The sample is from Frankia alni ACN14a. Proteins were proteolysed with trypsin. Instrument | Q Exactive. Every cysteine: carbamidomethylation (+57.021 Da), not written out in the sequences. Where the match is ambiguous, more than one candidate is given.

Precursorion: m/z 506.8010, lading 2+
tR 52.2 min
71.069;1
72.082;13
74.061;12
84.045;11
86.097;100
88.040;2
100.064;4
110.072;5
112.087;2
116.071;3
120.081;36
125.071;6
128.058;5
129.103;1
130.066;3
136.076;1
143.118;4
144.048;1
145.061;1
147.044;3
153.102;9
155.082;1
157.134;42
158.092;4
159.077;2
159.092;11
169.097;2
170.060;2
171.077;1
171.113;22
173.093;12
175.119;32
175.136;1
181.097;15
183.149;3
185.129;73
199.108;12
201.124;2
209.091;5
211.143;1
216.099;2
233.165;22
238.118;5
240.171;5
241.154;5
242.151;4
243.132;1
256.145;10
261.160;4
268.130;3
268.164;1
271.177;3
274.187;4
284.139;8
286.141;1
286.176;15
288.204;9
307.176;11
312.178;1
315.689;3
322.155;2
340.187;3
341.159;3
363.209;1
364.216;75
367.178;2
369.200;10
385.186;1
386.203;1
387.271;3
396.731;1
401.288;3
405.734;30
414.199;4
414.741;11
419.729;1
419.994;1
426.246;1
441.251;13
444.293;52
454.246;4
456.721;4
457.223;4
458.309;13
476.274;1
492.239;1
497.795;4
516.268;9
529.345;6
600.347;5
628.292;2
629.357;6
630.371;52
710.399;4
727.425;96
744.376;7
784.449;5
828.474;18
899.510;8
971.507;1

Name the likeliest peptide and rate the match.
  LATPWGLVR [confident]

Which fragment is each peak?
y(1) 175.12, y(2) 274.19, y(3) 387.27, y(4) 444.29, y(5) 630.37, y(5)(2+) 315.69, y(6) 727.43, y(6)(2+) 364.22, y(7) 828.47, y(7)(2+) 414.74, y(8) 899.51, b(2) 185.13, b(3) 286.18, y(1)-NH3 158.09, y(5)-NH3(2+) 307.18, y(6)-NH3 710.40, y(7)-H2O(2+) 405.73, y(8)-H2O(2+) 441.25, b(3)-H2O 268.16, a(2) 157.13, p-H2O(2+) 497.80, internal GL-CO 143.12, internal AT-H2O 155.08, internal GL 171.11, internal AT 173.09, internal TP-H2O 181.10, internal TP 199.11, internal PW-CO 256.15, internal PW 284.14, internal PWG 341.16, internal TPW-H2O 367.18, internal TPW 385.19, internal PWGL 454.25, V immonium 72.08, T immonium 74.06, L/I immonium 86.10, R-NH3 immonium 112.09, W immonium 159.09
Apparently also in the isolation window: LFPTSGAVDLFGHR, 3+, precursor 506.27. Ions: b(2) 261.16, y(2) 312.18, y(3) 369.20, y(4) 516.27, y(6) 744.38, y(9) 971.51